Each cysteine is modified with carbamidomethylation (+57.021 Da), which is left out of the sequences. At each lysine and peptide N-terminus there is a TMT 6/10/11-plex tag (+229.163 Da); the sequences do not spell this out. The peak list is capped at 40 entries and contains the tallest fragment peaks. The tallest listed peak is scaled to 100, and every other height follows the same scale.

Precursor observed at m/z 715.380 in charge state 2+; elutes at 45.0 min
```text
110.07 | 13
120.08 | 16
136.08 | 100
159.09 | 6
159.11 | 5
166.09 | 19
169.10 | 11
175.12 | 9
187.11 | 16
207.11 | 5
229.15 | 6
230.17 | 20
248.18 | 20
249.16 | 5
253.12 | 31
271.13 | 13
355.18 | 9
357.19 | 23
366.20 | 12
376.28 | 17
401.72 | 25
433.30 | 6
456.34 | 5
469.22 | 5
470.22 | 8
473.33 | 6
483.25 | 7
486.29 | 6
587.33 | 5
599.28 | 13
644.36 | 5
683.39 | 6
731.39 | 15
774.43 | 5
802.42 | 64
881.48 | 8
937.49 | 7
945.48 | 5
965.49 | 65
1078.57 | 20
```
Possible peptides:
1) GAQTSGAYIVSF: 99%
PTMs: only the fixed ones
Elemental formula: C62[13C]4H101N14[15N]O20
Bonds covered: 8 of 11
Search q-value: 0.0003
Species: Oceanidesulfovibrio marinus
Neutral mass: 1428.745 Da
Specificity: one end was not made by the enzyme
Fragment ions:
136.08: immonium Y
965.49: b8
802.42: b7
253.12: y2
230.17: intact tag
1078.57: b9
166.09: y1
187.11: internal VS
120.08: immonium F
731.39: b6
169.10: internal VS-H2O
937.49: a8
486.29: b3
159.11: internal VS-CO
774.43: a7
587.33: b4

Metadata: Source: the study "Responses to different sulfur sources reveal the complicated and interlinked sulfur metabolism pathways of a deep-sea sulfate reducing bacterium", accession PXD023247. The sample was taken from Oceanidesulfovibrio marinus. Conditions of this sample: run type: fraction series; strain: CS1; material: cells. Digestion was done with trypsin. Spectra were recorded on Q Exactive Plus using HCD fragmentation.